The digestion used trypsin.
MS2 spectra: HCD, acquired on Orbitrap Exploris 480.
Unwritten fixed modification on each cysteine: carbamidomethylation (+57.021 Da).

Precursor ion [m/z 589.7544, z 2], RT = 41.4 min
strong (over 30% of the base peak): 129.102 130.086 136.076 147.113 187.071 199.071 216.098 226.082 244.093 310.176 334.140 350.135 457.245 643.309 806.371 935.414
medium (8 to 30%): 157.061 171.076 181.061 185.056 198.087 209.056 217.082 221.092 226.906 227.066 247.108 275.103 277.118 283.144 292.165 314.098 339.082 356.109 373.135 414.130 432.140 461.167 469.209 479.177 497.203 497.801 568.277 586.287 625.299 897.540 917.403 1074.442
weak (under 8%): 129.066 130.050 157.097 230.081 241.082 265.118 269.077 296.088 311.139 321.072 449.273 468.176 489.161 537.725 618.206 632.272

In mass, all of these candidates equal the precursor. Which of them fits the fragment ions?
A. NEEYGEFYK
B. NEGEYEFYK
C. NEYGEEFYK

A, namely NEEYGEFYK.

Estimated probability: 99%
Fragment ions: 147.113: y1; 310.176: y2; 457.245: y3; 586.287: y4; 643.309: y5; 806.371: y6; 935.414: y7; 244.093: b2; 373.135: b3; 129.102: y1-H2O; 130.086: y1-NH3; 292.165: y2-H2O; 568.277: y4-H2O; 625.299: y5-H2O; 917.403: y7-H2O; 226.082: b2-H2O; 227.066: b2-NH3; 356.109: b3-NH3; 216.098: a2; 187.071: internal GE; 221.092: internal YG; 277.118: internal EF; 283.144: internal FY-CO; 311.139: internal FY; 334.140: internal GEF; 350.135: internal EYG; 479.177: internal EEYG; 497.203: internal YGEF; 136.076: immonium Y